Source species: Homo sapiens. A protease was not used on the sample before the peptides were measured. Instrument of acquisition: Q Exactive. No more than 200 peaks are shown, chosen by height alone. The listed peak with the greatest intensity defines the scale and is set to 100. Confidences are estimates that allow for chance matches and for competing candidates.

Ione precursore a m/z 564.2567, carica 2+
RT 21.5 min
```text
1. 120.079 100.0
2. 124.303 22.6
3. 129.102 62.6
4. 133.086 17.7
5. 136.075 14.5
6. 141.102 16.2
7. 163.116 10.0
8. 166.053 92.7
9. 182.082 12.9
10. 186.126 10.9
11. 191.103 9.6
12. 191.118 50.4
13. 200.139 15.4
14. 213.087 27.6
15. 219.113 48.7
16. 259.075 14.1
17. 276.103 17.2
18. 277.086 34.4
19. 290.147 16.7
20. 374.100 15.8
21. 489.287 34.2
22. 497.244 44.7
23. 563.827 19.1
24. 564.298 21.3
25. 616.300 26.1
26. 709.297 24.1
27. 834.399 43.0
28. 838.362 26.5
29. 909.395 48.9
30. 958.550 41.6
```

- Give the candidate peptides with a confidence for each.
  FAAKATEDQM[Oxidation] 99%

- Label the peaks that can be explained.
  120.079 = Imm-F; 166.053 = y1; 191.118 = a2; 200.139 = internal AK; 219.113 = b2; 276.103 = y2-H2O; 277.086 = y2-NH3; 290.147 = b3; 489.287 = b5; 834.399 = b8; 838.362 = y7; 909.395 = y8

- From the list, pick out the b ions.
  b2, b3, b5 and b8.

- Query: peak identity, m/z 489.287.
  It is b5 at m/z 489.287: the first 5 residues (FAAKA), charge 1+.